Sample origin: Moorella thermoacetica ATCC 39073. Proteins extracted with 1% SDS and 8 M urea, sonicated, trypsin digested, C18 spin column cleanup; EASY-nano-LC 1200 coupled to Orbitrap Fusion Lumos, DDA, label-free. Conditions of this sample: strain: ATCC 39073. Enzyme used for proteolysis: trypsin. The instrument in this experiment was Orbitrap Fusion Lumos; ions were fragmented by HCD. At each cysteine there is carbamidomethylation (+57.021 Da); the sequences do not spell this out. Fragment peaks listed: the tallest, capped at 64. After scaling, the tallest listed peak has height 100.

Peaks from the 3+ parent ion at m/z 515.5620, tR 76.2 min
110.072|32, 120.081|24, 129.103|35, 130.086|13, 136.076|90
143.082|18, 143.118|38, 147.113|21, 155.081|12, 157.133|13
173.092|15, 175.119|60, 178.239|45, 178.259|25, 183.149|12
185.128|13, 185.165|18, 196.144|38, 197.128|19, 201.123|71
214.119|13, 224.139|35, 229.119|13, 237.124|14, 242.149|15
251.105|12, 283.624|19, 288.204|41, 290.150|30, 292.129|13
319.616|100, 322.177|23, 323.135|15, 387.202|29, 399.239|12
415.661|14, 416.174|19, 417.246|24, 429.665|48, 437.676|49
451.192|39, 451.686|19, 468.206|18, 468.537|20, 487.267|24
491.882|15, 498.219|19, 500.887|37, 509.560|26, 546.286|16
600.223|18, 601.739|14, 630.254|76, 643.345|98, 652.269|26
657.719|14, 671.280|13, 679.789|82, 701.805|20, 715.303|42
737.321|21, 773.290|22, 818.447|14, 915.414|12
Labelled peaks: y1 = 175.119, y2 = 288.204, y3 = 417.246, y4 = 546.286, y5 = 643.345, y5++ = 322.177, y10++ = 652.269, y11++ = 701.805, y11+++ = 468.206, y12++ = 737.321, y12+++ = 491.882, b2 = 143.082, b3 = 242.149, y3-H2O = 399.239, b3-H2O = 224.139, parent-H2O+++ = 509.560, Imm-Y = 136.076, y11+++ 13C = 468.537
Best candidate: AAVGWDYTPEELR + a calcium ion in place of two protons (+37.947 Da) (site open) - 0.90
Measured neutral mass: 1543.664 Da